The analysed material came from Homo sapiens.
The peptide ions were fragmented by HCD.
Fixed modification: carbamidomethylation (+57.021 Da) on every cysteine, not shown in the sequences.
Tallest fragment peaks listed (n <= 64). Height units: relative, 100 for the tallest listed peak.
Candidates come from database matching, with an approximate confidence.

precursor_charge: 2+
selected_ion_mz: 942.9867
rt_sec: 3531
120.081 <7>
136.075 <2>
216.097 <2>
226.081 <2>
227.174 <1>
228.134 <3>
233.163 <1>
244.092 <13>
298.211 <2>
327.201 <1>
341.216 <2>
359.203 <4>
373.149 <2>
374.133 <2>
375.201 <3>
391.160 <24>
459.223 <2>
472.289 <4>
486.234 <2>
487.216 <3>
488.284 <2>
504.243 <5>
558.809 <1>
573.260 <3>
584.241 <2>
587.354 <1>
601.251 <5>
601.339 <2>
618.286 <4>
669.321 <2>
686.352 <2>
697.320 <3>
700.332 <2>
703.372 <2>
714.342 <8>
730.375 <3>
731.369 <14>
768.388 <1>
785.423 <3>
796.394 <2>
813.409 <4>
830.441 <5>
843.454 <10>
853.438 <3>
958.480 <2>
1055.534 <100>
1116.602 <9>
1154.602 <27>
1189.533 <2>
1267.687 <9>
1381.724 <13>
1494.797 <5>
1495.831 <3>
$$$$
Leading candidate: NEFLNLVPDIEEIRPS (confidence 99%)
Calculated monoisotopic mass: 1883.9629 Da
Error: -2.1 ppm
Share of listed intensity explained: 83%
Bonds covered: 11 of 15
From protein: Kinesin-like protein KIF1B (KIF1B, O60333)
Residues: 1684-1699
Protein's organism: Homo sapiens
What each peak is:
m/z 120.081: F immonium
m/z 216.097: a2
m/z 226.081: b2-18
m/z 228.134: LN internal
m/z 244.092: b2
m/z 327.201: NLV internal
m/z 341.216: LNL internal
m/z 359.203: y3
m/z 373.149: b3-18
m/z 374.133: b3-17
m/z 375.201: FLN internal
m/z 391.160: b3
m/z 472.289: y4
m/z 486.234: b4-18
m/z 487.216: b4-17
m/z 488.284: FLNL internal
m/z 504.243: b4
m/z 618.286: b5
m/z 703.372: a6
m/z 714.342: b6-17
m/z 730.375: y6
m/z 731.369: b6
m/z 813.409: b7-17
m/z 830.441: b7
m/z 843.454: y7
m/z 958.480: y8
m/z 1055.534: y9
m/z 1154.602: y10
m/z 1267.687: y11
m/z 1381.724: y12